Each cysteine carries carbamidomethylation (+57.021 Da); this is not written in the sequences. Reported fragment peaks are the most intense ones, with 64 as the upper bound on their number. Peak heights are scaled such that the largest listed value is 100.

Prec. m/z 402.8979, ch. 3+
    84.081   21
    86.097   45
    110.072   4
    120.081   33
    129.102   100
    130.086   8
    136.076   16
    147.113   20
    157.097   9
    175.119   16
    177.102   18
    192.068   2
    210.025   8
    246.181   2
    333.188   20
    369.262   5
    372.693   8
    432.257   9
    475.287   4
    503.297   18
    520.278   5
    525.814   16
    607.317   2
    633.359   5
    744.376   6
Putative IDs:
  KLYDIAAVASR (confident, 99%)
Mass error: -4.1 ppm
Cleavages seen: 6 of 10
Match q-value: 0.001
Species: Pseudomonas putida
Precursor neutral mass: 1205.672 Da
Explained peaks:
175.119	y1
333.188	y3
432.257	y4
503.297	y5
520.278	b4
633.359	b5
84.081	immonium K-NH3
86.097	immonium L/I
136.076	immonium Y

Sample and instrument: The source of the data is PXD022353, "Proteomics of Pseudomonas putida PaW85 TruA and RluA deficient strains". The sample analysed here came from Pseudomonas putida KT2440. Experimental condition: strain: PaW85 (KT2440 isogenic); material: whole cells; genotype: truA deletion; medium: M9 glucose + casamino acids; time: mid-log phase. The sample was digested using trypsin. The instrument in this experiment was LTQ Orbitrap XL.